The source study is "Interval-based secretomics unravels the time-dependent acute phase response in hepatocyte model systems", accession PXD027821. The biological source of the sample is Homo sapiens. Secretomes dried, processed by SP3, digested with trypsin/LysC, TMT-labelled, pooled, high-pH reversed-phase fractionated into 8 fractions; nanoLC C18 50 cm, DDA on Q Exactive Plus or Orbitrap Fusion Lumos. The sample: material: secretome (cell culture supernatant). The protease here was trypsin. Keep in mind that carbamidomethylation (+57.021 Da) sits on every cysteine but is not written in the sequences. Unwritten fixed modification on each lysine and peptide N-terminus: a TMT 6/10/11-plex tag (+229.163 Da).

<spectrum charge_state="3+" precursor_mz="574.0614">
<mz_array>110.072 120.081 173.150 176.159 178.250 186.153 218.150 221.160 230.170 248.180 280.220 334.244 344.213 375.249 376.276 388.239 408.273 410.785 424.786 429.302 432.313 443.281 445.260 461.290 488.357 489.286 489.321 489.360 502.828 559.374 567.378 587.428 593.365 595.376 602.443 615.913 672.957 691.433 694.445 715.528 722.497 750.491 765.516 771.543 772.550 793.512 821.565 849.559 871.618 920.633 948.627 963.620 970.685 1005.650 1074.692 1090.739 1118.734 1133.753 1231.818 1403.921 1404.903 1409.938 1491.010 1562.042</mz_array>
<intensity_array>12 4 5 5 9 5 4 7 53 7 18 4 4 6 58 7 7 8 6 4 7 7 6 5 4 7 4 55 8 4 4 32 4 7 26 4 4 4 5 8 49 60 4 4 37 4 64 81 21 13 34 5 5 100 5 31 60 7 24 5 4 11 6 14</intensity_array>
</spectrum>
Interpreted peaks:
- 376.276: y1 +K
- 489.360: y2 +I
- 602.443: y3 +I
- 715.528: y4 +L
- 772.550: y5 +G
- 871.618: y6 +V
- 970.685: y7 +V
- 1133.753: y8 +Y
- 567.378: y8(2+)
- 587.428: b1 +K
- 750.491: b2 +Y
- 849.559: b3 +V
- 948.627: b4 +V
- 1005.650: b5 +G
- 1118.734: b6 +L
- 1231.818: b7 +I
- 672.957: b8(2+) +I
- 722.497: a2
- 821.565: a3
- 920.633: a4
- 1090.739: a6
- 230.170: tag ion
Possible peptides:
1) KYVVGLIIK, probability 99%
PTMs: only the fixed ones
Formula: C75[13C]12H149N14[15N]3O17
Calculated monoisotopic mass: 1719.1631 Da
Protein match: Exportin-1 (XPO1, O14980)
Species: Homo sapiens
Order not shown by the fragments: none